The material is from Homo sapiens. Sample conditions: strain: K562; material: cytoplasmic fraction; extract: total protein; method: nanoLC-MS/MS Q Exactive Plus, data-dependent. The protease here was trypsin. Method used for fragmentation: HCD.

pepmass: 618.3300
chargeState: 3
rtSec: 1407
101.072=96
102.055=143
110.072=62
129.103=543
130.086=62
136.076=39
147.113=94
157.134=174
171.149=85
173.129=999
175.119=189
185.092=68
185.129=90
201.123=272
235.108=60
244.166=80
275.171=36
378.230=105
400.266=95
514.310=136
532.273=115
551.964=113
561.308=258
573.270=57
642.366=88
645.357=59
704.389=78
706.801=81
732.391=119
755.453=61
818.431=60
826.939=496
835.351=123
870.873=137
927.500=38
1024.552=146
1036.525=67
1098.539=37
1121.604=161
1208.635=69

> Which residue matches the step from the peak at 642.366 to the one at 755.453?
The residue matching the gap of 113.087 is leucine or isoleucine (L/I), residue mass 113.084.

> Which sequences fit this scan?
SISASKASPPGDLQNPKR
Assignment confidence: 90%

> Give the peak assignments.
101.072,immonium Q
173.129,a2
175.119,y1
185.092,int(SP)
201.123,b2
378.230,y6²⁺
400.266,y3
514.310,y4
561.308,y10²⁺
642.366,y5
645.357,b7
704.389,y13²⁺
732.391,b8
755.453,y6
818.431,y16-NH3²⁺
826.939,y16²⁺
927.500,y8
1024.552,y9
1098.539,b12
1121.604,y10
1208.635,y11

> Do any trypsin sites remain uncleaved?
Missed cleavages: 2; C-terminal to K6 and K17.

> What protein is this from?
DNA fragmentation factor subunit alpha (DFFA, O00273), residues 308 to 325.

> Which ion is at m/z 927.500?
Peak m/z 927.500 -> y8: the last 8 residues (GDLQNPKR), charge 1+.

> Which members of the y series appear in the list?
y1, y3, y4, y5, y6, y8, y9, y10, y11, y13 and y16.